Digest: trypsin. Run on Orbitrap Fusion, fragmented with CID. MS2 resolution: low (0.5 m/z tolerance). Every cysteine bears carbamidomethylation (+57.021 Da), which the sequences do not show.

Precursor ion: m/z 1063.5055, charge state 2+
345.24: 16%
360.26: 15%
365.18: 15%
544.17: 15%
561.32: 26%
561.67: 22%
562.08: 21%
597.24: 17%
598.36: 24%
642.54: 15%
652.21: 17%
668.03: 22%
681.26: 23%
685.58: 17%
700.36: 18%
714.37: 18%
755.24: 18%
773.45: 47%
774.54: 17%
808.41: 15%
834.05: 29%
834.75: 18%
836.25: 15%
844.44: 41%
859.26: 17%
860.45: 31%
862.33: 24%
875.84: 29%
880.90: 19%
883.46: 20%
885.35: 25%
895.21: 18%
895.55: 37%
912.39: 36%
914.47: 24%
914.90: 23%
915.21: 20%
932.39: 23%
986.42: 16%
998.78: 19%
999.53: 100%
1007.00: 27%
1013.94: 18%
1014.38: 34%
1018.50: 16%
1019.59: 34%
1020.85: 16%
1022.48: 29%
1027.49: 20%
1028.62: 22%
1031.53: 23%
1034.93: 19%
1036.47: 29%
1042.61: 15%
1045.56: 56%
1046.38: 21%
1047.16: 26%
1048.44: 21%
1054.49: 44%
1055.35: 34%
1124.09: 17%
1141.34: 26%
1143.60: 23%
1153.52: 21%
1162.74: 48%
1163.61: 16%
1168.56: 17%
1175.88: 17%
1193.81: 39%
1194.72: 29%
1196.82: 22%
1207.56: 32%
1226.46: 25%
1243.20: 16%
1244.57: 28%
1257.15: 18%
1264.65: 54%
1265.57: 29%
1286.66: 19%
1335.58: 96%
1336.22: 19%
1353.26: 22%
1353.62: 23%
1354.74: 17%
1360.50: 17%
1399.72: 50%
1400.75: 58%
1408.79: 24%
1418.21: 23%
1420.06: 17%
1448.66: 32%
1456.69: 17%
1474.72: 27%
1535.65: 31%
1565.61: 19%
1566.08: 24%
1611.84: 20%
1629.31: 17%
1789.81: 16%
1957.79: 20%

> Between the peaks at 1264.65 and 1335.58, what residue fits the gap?
Delta = 70.93; match: alanine (A) (residue mass 71.04).

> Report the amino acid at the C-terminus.
Arginine, symbol R.

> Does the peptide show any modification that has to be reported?
The answer is no.

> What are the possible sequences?
#1 NFDTLSIAGPHEAPDLGSER, probability 99%

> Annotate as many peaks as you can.
1335.58 = y13+, 1264.65 = y12+, 773.45 = y7+, 1054.49 = parent-H2O++, 844.44 = y8+, 912.39 = b18++, 1207.56 = y11+, 1448.66 = y14+, 1535.65 = y15+, 561.32 = y5+, 862.33 = b8+, 1353.62 = b13+, 1153.52 = b11+, 1565.61 = b15+, 1354.74 = b13+ M+1, 774.54 = y7+ M+1

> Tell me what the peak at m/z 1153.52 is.
m/z 1153.52 is labelled b11+, which refers to the first 11 residues (NFDTLSIAGPH), charge 1+.